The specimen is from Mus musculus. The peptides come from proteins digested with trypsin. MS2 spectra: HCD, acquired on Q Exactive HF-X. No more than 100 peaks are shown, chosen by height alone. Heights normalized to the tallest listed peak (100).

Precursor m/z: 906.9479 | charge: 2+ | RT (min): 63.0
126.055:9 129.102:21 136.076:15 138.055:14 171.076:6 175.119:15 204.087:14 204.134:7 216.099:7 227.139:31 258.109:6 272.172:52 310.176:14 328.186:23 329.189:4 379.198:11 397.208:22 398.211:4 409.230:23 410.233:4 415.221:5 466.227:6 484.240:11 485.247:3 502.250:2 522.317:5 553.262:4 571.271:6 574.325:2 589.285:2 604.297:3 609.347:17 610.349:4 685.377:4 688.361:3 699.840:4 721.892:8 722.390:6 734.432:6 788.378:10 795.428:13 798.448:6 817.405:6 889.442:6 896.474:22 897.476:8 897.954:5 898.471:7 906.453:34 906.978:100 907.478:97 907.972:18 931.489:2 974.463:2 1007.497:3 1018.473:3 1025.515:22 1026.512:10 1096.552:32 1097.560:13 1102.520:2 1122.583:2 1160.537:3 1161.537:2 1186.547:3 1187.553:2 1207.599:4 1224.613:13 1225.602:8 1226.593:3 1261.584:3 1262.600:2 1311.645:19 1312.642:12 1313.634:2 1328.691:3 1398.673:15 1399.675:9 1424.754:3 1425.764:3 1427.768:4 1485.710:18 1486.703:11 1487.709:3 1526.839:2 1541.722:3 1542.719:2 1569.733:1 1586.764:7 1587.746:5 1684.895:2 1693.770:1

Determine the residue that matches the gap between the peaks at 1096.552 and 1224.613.
For a gap of 128.061, the match is glutamine (Q), with residue mass 128.059.

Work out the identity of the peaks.
175.119 is y1 +R, 272.172 is y2 +P, 409.230 is y3 +H, 522.317 is y4 +L, 609.347 is y5 +S, 795.428 is y6 +W, 896.474 is y7 +T, 1025.515 is y8 +E, 1096.552 is y9 +A, 1224.613 is y10 +Q, 1311.645 is y11 +S, 1398.673 is y12 +S, 699.840 is y12++, 1485.710 is y13 +S, 1586.764 is y14 +T, 227.139 is b2 +(ac)-AL, 328.186 is b3 +T, 415.221 is b4 +S, 502.250 is b5 +S, 589.285 is b6 +S, 788.378 is b8 +QA, 1018.473 is b10 +ET, 1541.722 is b14, 1007.497 is y8-H2O, 604.297 is y10-NH3++, 1569.733 is y14-NH3, 310.176 is b3-H2O, 397.208 is b4-H2O, 484.240 is b5-H2O, 571.271 is b6-H2O, 1186.547 is b11-H2O, 216.099 is int SQ, 329.189 is b3 iso1, 398.211 is b4-H2O iso1, 410.233 is y3 iso1, 485.247 is b5-H2O iso1, 610.349 is y5 iso1, 897.476 is y7 iso1, 1026.512 is y8 iso1, 1097.560 is y9 iso1, 1187.553 is b11-H2O iso1, 1312.642 is y11 iso1, 1313.634 is y11 iso2, 1399.675 is y12 iso1, 1486.703 is y13 iso1, 1487.709 is y13 iso2, 1542.719 is b14 iso1

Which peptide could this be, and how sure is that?
(ac)-ALTSSSQAETWSLHPR
How sure: high, 99%
Probable second peptide in the scan: QEPEASQGPVSQSETDDIENQLEGK (3+, m/z 905.75): 204.134 is y2, 258.109 is b2, 688.361 is y6, 817.405 is y7, 1160.537 is y10, 1261.584 is y11